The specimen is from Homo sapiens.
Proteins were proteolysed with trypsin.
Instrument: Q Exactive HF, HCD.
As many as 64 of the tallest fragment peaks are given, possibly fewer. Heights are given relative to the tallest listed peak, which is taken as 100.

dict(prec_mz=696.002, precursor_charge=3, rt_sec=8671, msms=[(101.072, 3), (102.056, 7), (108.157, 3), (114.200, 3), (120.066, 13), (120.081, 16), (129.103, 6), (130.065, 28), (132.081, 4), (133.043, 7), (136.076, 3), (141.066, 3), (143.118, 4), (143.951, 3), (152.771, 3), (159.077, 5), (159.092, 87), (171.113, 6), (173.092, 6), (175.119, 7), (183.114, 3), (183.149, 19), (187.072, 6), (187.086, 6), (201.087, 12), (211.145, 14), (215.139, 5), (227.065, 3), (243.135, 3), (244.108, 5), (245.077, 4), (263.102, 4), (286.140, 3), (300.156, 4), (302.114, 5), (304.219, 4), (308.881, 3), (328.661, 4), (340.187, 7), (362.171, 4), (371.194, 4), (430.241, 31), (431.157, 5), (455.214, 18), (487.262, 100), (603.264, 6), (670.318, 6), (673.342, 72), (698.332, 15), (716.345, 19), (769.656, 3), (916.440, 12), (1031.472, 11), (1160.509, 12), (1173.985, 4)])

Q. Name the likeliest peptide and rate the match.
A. DKEETLPLEDGWWGPGTR
Reliability: near certain, 98%

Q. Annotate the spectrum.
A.
102.056: imm E
141.066: internal GT-H2O
159.077: internal GT
159.092: imm W
175.119: y1
183.149: internal LP-CO
187.086: b3++
211.145: internal LP
215.139: internal TL
227.065: internal ED-H2O
243.135: internal LE
244.108: internal GW
245.077: internal ED
328.661: y6-NH3++
340.187: internal PLE
430.241: y4
455.214: internal PLED
487.262: y5
603.264: b5
673.342: y6
698.332: b6-H2O
716.345: b6
916.440: y8
1031.472: y9
1160.509: y10

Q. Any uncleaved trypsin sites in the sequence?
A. 1, C-terminal to K2.

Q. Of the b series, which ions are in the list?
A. b3, b5 and b6.